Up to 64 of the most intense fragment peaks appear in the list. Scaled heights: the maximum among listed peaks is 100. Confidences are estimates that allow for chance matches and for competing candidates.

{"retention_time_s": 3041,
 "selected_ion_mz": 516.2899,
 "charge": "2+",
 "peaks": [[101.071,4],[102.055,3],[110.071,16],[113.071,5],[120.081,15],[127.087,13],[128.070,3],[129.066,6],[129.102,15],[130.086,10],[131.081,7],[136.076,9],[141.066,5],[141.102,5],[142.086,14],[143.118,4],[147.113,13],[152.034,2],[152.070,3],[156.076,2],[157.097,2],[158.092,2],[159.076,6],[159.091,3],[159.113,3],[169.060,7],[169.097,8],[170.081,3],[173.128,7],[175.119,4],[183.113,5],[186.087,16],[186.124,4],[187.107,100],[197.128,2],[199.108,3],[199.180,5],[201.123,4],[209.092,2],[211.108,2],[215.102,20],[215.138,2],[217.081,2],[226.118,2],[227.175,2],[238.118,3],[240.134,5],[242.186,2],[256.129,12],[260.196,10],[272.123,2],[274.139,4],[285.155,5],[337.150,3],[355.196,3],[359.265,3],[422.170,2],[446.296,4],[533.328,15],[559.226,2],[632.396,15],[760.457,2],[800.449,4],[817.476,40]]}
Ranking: {"DVGQVSSVLK": "99%"}
Molecular formula: C44H78N12O16
Monoisotopic mass: 1030.5659 Da
Error: -0.6 ppm
Explained intensity: 59%
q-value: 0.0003
Protein: D-lactate dehydrogenase (cytochrome) (Bm1_34710, A0A1P6BYY1)
Position in protein: 58-67
Neutral mass: 1030.565 Da
Residues whose order the peaks leave open: D1-V2
Fragment matches: 187.107 a2, 817.476 y8, 215.102 b2, 186.087 internal GQ, 632.396 y6, 129.102 y1-H2O, 533.328 y5, 147.113 y1, 256.129 internal VSS-H2O, 130.086 y1-NH3, 260.196 y2, 285.155 internal VGQ, 101.071 Q immonium, 274.139 internal VSS, 446.296 y4, 800.449 y8-NH3, 359.265 y3, 272.123 b3, 157.097 internal VG, 158.092 internal GQ-CO, 760.457 y7, 242.186 y2-H2O

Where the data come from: Species: Brugia malayi. Experimental condition: material: microfilariae; time: microfilariae; treatment: PNGase F deglycosylation in 18O water; extract: total tryptic peptides (no enrichment). Proteolytic enzyme: trypsin. Mass spectrometer: Q Exactive. Fragmentation method: HCD.